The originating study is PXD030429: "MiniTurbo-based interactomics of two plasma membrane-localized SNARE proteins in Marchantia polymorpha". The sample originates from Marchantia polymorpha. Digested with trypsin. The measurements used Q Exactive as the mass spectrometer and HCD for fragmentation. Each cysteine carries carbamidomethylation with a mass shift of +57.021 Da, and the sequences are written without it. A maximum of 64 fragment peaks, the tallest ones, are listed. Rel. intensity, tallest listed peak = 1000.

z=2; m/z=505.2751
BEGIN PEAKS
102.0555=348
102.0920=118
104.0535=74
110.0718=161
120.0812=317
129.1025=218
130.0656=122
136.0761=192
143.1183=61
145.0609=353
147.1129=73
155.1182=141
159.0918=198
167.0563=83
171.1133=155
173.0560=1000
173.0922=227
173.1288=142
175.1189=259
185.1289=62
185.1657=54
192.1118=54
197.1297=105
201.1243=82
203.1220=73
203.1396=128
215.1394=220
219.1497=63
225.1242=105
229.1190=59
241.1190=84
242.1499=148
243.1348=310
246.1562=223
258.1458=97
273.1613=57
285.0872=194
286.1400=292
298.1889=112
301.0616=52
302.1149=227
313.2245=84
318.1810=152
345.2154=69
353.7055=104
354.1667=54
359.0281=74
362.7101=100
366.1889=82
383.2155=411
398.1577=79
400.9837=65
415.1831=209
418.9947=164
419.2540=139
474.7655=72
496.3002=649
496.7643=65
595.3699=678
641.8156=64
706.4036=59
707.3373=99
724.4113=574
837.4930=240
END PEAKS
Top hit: [Carbamyl]-ELEVIHAR 90%
Formula: C43H72N14O14
Precursor error: +0.4 ppm
Share of listed intensity explained: 61%
Backbone bonds with an ion: 7 of 7
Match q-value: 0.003
Order not shown by the fragments: none
Peak identities:
BEGIN PEAKS
102.0555=348 Imm-E
102.0920=118 unknown
104.0535=74 unknown
110.0718=161 Imm-H
120.0812=317 unknown
129.1025=218 unknown
130.0656=122 unknown
136.0761=192 unknown
143.1183=61 unknown
145.0609=353 a1
147.1129=73 unknown
155.1182=141 unknown
159.0918=198 unknown
167.0563=83 unknown
171.1133=155 unknown
173.0560=1000 b1
173.0922=227 unknown
173.1288=142 unknown
175.1189=259 y1
185.1289=62 unknown
185.1657=54 unknown
192.1118=54 unknown
197.1297=105 unknown
201.1243=82 EV-CO internal
203.1220=73 unknown
203.1396=128 unknown
215.1394=220 LE-CO internal
219.1497=63 unknown
225.1242=105 LE-H2O internal
229.1190=59 EV internal
241.1190=84 unknown
242.1499=148 unknown
243.1348=310 LE internal
246.1562=223 y2
258.1458=97 a2
273.1613=57 unknown
285.0872=194 unknown
286.1400=292 b2
298.1889=112 y5^2
301.0616=52 unknown
302.1149=227 unknown
313.2245=84 unknown
318.1810=152 unknown
345.2154=69 unknown
353.7055=104 y6-H2O^2
354.1667=54 unknown
359.0281=74 unknown
362.7101=100 y6^2
366.1889=82 y3-NH3
383.2155=411 y3
398.1577=79 unknown
400.9837=65 unknown
415.1831=209 b3
418.9947=164 unknown
419.2540=139 y7^2
474.7655=72 unknown
496.3002=649 y4
496.7643=65 parent-NH3^2
595.3699=678 y5
641.8156=64 unknown
706.4036=59 y6-H2O
707.3373=99 unknown
724.4113=574 y6
837.4930=240 y7
END PEAKS